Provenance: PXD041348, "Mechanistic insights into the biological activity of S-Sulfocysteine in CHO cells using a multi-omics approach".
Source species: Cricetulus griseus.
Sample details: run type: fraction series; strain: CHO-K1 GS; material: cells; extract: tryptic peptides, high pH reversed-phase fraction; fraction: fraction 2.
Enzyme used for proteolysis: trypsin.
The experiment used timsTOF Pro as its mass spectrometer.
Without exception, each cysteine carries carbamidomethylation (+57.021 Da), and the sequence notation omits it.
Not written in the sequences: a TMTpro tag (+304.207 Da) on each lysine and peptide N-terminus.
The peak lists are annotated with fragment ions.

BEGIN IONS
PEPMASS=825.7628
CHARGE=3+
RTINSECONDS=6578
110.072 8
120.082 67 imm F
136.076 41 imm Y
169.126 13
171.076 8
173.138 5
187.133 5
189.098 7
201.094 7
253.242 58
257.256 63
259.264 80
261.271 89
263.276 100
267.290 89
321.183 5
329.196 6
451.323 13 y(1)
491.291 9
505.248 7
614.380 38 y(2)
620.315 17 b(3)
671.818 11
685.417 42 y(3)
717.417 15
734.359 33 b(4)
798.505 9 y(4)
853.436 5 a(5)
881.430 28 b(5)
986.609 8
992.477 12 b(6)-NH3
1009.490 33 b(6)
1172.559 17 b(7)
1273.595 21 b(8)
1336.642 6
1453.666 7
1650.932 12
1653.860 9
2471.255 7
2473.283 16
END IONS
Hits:
1) DAENFQYTSESTLAYK (0.90)
PTMs: only the fixed ones
Formula: C98[13C]14H169N21[15N]4O37
Theoretical neutral mass: 2474.2462 Da
Explained intensity: 37%
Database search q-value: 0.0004
Protein match: NAD(P)H dehydrogenase [quinone] 1 (Nqo1, G3I015)
Location: 62-77
Measured neutral mass: 2474.267 Da
Order taken from the database: D1-E3, S9-T12